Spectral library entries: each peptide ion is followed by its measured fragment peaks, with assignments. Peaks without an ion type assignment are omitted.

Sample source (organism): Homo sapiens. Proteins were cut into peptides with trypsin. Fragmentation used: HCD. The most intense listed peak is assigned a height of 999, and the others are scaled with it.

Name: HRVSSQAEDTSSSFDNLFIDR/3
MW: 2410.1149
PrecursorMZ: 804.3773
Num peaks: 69
110.071 84 immonium H
120.081 143 immonium F
171.076 68 internal TS-H2O
175.118 340 y(1)
189.086 49 internal TS
217.081 75 internal DT
277.140 71 b(2)-NH3
290.145 302 y(2)
294.166 178 b(2)
339.176 101 b(6)-H2O²⁺
348.181 325 b(6)²⁺
377.147 47 internal FDN
383.700 421 b(7)²⁺
393.237 56 b(3)
403.228 350 y(3)
439.709 47 b(8)-NH3²⁺
448.221 416 b(8)²⁺
480.267 107 b(4)
496.730 81 b(9)-H2O²⁺
497.224 88 b(9)-NH3²⁺
505.735 999 b(9)²⁺
547.253 351 b(10)-H2O²⁺
549.290 52 b(5)-H2O
550.297 813 y(4)
556.258 460 b(10)²⁺
567.300 79 b(5)
590.769 407 b(11)-H2O²⁺
599.774 215 b(11)²⁺
634.284 250 b(12)-H2O²⁺
643.291 89 b(12)²⁺
663.380 257 y(5)
667.362 59 a(6)
677.800 254 b(13)-H2O²⁺
686.805 103 b(13)²⁺
695.356 397 b(6)
738.401 116 a(7)
751.331 67 b(14)-H2O²⁺
751.836 67 b(14)-H2O²⁺ M+1
766.393 364 b(7)
777.423 518 y(6)
808.848 49 b(15)-H2O²⁺
817.852 125 b(15)²⁺
865.871 47 b(16)-H2O²⁺
866.365 63 b(16)-NH3²⁺
874.876 152 b(16)²⁺
875.376 178 b(16)²⁺ M+1
892.449 802 y(7)
895.435 366 b(8)
922.911 57 y(16)²⁺
931.417 161 b(17)²⁺
1004.949 60 b(18)²⁺
1010.461 474 b(9)
1022.489 46 y(8)-NH3
1039.517 660 y(8)
1093.497 102 b(10)-H2O
1109.528 70 y(9)-NH3
1111.514 124 b(10)
1126.549 653 y(9)
1180.526 83 b(11)-H2O
1195.575 56 y(10)-H2O
1196.562 71 y(10)-NH3
1198.539 65 b(11)
1213.581 636 y(10)
1267.559 50 b(12)-H2O
1283.587 49 y(11)-NH3
1300.612 449 y(11)
1354.589 50 b(13)-H2O
1401.667 133 y(12)
1516.684 106 y(13)
P(correct): 99%